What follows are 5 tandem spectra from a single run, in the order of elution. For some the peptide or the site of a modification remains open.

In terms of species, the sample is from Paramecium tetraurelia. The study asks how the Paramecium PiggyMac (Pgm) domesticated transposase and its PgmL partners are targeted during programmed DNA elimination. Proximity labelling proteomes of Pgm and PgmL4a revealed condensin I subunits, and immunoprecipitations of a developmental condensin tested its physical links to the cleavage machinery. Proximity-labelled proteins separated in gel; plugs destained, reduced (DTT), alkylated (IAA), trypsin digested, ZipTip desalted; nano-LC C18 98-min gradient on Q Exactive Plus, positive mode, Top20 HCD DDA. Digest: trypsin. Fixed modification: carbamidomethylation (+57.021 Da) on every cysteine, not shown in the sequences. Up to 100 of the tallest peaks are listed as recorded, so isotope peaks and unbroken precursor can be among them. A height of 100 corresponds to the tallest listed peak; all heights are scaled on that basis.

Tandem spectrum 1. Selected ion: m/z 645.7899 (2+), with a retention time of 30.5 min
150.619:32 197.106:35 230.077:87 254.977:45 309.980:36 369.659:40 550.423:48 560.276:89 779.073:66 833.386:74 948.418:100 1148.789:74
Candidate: DNLDICEQQR, probability 90%
Chemical formula: C50H83N17O21S
Peak annotations: 230.077 b2, 560.276 y4, 833.386 y6, 948.418 y7

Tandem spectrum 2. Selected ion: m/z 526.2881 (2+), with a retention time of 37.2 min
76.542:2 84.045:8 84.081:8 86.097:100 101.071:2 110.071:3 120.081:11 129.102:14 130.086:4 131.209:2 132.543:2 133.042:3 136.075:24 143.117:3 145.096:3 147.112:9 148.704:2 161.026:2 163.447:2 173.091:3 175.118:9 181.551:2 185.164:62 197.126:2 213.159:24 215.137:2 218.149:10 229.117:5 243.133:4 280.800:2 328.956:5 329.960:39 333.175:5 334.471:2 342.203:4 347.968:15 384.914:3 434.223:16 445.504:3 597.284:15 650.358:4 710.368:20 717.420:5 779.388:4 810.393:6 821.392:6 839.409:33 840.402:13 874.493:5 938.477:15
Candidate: IVELYTDAK, probability 99%
Chemical formula: C48H78N10O16
Peak annotations: 84.045 E-18 immonium, 84.081 K-17 immonium, 86.097 L/I immonium, 129.102 y1-18, 130.086 y1-17, 136.075 Y immonium, 147.112 y1, 185.164 a2, 213.159 b2, 215.137 int(EL-28), 218.149 y2, 229.117 int(VE), 243.133 int(EL), 333.175 y3, 342.203 b3, 434.223 y4, 597.284 y5, 710.368 y6, 821.392 y7-18, 839.409 y7, 938.477 y8

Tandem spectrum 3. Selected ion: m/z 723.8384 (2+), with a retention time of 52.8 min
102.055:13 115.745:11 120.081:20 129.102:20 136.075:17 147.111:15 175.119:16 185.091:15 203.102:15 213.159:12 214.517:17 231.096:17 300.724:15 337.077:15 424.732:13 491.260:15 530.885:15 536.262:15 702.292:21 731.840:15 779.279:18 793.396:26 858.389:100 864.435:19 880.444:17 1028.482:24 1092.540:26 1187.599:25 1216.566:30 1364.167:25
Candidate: TESTGLGVFYGCR, probability 90%
Chemical formula: C62H95N17O21S
Peak annotations: 102.055 E immonium, 120.081 F immonium, 136.075 Y immonium, 175.119 y1, 203.102 a2, 231.096 b2, 702.292 y5, 858.389 y7, 1028.482 y9, 1216.566 y11

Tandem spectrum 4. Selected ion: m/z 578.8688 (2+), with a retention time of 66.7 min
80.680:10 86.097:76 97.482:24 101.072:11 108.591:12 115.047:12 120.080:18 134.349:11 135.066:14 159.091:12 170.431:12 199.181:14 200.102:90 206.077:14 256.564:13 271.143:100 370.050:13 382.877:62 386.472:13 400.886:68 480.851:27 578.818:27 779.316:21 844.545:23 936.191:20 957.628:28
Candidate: AQLIGSLITIK, probability 60%
Peak annotations: 86.097 L/I immonium, 101.072 Q immonium, 200.102 b2, 844.545 y8, 957.628 y9

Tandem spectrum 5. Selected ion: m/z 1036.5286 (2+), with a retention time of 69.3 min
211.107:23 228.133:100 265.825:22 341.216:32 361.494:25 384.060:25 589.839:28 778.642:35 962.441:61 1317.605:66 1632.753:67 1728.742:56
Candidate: VQLVDSLNQLTADEAEAQK, probability 90%
Chemical formula: C87H146N24O34
Peak annotations: 211.107 b2-17, 228.133 b2, 341.216 b3, 962.441 y9, 1317.605 y12, 1632.753 y15